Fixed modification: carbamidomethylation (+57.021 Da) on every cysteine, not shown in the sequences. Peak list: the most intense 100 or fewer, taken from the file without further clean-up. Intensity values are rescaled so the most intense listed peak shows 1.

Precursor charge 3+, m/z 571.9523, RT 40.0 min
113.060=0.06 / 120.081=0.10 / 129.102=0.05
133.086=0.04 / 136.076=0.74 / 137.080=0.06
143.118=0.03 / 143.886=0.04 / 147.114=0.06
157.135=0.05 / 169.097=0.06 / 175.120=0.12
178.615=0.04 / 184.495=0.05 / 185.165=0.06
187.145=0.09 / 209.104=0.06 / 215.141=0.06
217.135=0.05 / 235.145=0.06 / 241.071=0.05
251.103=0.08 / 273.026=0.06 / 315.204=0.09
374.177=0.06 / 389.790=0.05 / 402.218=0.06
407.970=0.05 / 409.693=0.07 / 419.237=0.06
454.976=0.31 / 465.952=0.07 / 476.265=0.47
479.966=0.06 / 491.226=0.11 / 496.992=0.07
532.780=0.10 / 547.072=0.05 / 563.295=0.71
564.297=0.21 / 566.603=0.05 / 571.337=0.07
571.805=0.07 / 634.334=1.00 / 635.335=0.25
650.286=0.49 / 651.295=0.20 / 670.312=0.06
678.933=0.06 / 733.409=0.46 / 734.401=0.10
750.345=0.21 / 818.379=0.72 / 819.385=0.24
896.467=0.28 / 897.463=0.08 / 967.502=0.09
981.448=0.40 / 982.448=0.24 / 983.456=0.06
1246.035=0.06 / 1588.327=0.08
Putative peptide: AHSEGPAPAYVASGPFR (prob. 0.99)
Modified residues: none
Calculated monoisotopic mass: 1712.8271 Da
Matched intensity: 75%
From protein: Atypical kinase COQ8A, mitochondrial (COQ8A, Q8NI60)
Neutral mass: 1712.835 Da
Residues whose order the peaks leave open: A1-H2, S3-A7, P15-F16
Peak assignments: 175.12 [y1], 419.24 [y3], 476.27 [y4], 563.30 [y5], 634.33 [y6], 733.41 [y7], 896.47 [y8], 967.50 [y9], 532.78 [y10++], 209.10 [b2], 650.29 [b7], 374.18 [b8++], 818.38 [b9], 409.69 [b9++], 981.45 [b10], 491.23 [b10++], 402.22 [y3-NH3], 169.10 [internal-PA], 120.08 [imm. F], 136.08 [imm. Y], 137.08 [imm. Y 13C], 564.30 [y5 13C], 635.34 [y6 13C], 651.30 [b7 13C], 819.39 [b9 13C], 897.46 [y8 13C], 982.45 [b10 13C], 983.46 [b10 13C2]

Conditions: Origin (species): Homo sapiens. For these spectra the fragmentation method was HCD.